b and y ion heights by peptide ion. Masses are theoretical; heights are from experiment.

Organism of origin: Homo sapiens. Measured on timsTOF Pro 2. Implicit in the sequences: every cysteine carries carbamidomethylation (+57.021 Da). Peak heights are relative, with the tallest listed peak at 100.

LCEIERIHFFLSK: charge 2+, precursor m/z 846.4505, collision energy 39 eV
347.23	100 <y3>,
494.30	57 <y4>,
641.37	45 <y5>,
801.39	63 <b6>,
891.51	45 <y7>,
914.48	9 <b7>,
1051.54	40 <b8>,
1198.60	30 <b9>,
1345.67	21 <b10>

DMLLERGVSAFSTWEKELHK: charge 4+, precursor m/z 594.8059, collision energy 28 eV
247.07	29 <b2>,
360.16	100 <b3>,
397.26	32 <y3>,
473.24	36 <b4>,
485.26	53 <y7^2>,
526.30	58 <y4>,
535.79	70 <y8^2>,
579.30	54 <y9^2>,
653.83	44 <b12^2>,
654.39	41 <y5>,
688.35	68 <y11^2>,
731.87	83 <y12^2>,
783.44	42 <y6>,
809.91	44 <y14^2>,
815.41	52 <b7>,
914.48	20 <b8>,
969.52	23 <y7>,
1070.56	33 <y8>,
1157.59	39 <y9>,
1304.66	28 <y10>

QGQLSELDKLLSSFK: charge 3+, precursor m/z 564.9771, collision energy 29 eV
294.18	56 <y2>,
381.21	37 <y3>,
411.76	51 <y7^2>,
427.23	55 <b4>,
468.25	34 <y4>,
469.27	33 <y8^2>,
525.81	42 <y9^2>,
581.33	38 <y5>,
590.33	60 <y10^2>,
633.85	100 <y11^2>,
690.39	59 <y12^2>,
694.41	57 <y6>,
754.42	38 <y13^2>,
756.39	35 <b7>,
782.93	49 <y14^2>,
871.42	49 <b8>,
937.54	20 <y8>,
1050.62	10 <y9>